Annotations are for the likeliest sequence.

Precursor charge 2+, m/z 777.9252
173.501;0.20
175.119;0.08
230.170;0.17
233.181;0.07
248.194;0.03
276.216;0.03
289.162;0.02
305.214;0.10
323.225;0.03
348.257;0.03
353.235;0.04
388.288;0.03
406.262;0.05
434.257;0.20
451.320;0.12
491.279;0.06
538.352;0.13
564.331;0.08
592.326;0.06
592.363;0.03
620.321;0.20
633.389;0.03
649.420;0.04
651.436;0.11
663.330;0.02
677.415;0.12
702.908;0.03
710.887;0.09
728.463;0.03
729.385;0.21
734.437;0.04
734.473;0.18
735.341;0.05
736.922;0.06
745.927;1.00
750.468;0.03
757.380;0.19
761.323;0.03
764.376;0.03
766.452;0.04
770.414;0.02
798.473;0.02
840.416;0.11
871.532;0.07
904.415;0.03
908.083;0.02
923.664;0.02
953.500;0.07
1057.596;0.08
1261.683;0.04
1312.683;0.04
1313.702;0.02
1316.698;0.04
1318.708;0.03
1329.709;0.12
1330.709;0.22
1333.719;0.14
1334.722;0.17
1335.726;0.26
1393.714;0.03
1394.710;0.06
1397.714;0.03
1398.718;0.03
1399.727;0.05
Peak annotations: 451.32: y1, 538.35: y2, 651.44: y3, 798.47: y4, 434.26: b1, 491.28: b2, 620.32: b3, 757.38: b4, 904.42: b5, 734.47: y4-CH4SO, 871.53: y5-CH4SO, 1057.60: y7-CH4SO, 840.42: b5-CH4SO, 953.50: b6-CH4SO, 406.26: a1, 592.33: a3, 729.39: a4, 745.93: precursor-CH4SO^2+, 305.21: whole tag
Call: (+304.21)-EGEHM(+15.99)LSK(+304.21)
Confidence: 99%
Chemical formula: C54[13C]14H113N13[15N]4O21S
Theoretical neutral mass: 1553.8369 Da
Precursor mass error: -0.7 ppm
Explained intensity: 52%
Bond coverage: 7 of 7
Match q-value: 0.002
Protein: Synaptojanin-1 (Synj1, Q62910)
Protein positions: 306-313
Measured neutral mass: 1553.836 Da
Residues whose order the peaks leave open: none

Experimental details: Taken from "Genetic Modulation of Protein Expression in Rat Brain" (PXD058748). Sample organism: Rattus norvegicus. Sample conditions: material: whole brain. Proteins were cut into peptides with trypsin. The instrument was Orbitrap Fusion, and the fragmentation method was HCD.